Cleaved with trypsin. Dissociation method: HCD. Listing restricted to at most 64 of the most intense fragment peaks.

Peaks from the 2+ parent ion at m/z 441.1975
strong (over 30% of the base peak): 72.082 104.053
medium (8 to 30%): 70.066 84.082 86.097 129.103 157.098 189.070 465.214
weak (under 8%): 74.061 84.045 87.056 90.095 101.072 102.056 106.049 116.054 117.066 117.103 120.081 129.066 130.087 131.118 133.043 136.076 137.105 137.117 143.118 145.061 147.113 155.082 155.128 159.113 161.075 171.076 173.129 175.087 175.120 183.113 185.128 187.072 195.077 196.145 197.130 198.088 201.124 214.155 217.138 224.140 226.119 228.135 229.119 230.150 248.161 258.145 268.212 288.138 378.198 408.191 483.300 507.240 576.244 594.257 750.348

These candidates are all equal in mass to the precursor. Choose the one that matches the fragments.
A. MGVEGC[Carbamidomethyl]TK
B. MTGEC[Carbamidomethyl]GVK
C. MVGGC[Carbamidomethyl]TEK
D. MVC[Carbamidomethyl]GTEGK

MGVEGC[Carbamidomethyl]TK, candidate A. Ion types: b and y; matched: 8 for A, 2 for B, 4 for C and 2 for D.

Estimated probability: 99%
Fragment annotation: 147.113 y1 +K; 248.161 y2 +T; 408.191 y3 +C[Carbamidomethyl]; 465.214 y4 +G; 594.257 y5 +E; 750.348 y7 +GV; 189.070 b2 +MG; 288.138 b3 +V; 129.103 y1-18; 130.087 y1-17; 230.150 y2-18; 576.244 y5-18; 161.075 a2; 157.098 int. GV; 187.072 int. EG; 201.124 int. VE-28; 229.119 int. VE; 72.082 imm V; 74.061 imm T; 84.045 imm E-18; 84.082 imm K-17; 102.056 imm E; 104.053 imm M; 133.043 imm C(cam)